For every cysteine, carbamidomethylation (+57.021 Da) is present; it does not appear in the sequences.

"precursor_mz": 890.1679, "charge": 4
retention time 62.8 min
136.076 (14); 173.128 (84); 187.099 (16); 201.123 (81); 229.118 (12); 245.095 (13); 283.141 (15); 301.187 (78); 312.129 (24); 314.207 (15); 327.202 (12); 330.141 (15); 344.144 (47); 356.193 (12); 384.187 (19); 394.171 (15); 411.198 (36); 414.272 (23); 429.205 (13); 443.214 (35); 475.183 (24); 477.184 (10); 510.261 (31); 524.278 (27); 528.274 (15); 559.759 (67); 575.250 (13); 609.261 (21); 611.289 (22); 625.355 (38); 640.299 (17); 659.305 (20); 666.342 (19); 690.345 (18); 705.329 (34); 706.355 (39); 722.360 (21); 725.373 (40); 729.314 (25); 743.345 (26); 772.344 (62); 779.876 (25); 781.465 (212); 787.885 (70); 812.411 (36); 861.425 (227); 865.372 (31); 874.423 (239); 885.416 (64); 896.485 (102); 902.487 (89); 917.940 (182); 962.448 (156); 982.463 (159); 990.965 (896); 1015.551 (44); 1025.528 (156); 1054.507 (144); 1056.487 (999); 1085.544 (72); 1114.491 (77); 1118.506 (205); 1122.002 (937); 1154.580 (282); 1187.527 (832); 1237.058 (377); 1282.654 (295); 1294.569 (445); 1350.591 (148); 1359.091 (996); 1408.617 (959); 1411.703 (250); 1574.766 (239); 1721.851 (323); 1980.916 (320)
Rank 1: SLIGANSVVEDVMMMGSDFYEKEEDRPNLPGK, 0.99
Modifications: none; Calculated mass: 3556.6524 Da; Mass error: -2.8 ppm; Bond coverage: 22 of 31; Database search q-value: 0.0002; From protein: glucose-1-phosphate adenylyltransferase (PPAR00522_LOCUS19355, A0A7S0VIW4); Precursor neutral mass: 3556.642 Da; Residues the ladder does not order: S1-L2, G4-V8, S17-D18, P27-N28, P30-K32
Annotation: 301.187 (y3+) | 414.272 (y4+) | 625.355 (y6+) | 781.465 (y7+) | 896.485 (y8+) | 1025.528 (y9+) | 1154.580 (y10+) | 1282.654 (y11+) | 1411.703 (y12+) | 706.355 (y12++) | 1574.766 (y13+) | 787.885 (y13++) | 1721.851 (y14+) | 861.425 (y14++) | 962.448 (y16++) | 1980.916 (y17+) | 990.965 (y17++) | 1056.487 (y18++) | 1122.002 (y19++) | 1187.527 (y20++) | 1237.058 (y21++) | 1294.569 (y22++) | 1359.091 (y23++) | 1408.617 (y24++) | 201.123 (b2+) | 314.207 (b3+) | 1085.544 (b11+) | 982.463 (y17-NH3++) | 1350.591 (y23-NH3++) | 725.373 (b8-NH3+) | 173.128 (a2+) | 229.118 (int. VE) | 330.141 (int. GANS) | 344.144 (int. VED) | 356.193 (int. IGAN) | 443.214 (int. VVED) | 475.183 (int. EDVM) | 477.184 (int. DVMM) | 136.076 (immonium Y)

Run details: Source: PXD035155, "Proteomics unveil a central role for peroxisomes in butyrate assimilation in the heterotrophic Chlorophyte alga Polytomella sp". The sample was sourced from Polytomella sp. SAG 198.80. Conditions of this sample: strain: SAG 198.80; material: cells; medium: HAP medium with acetate (1 gC/L); time: exponential growth phase. Protease for the digest: trypsin. Measured on Q Exactive HF.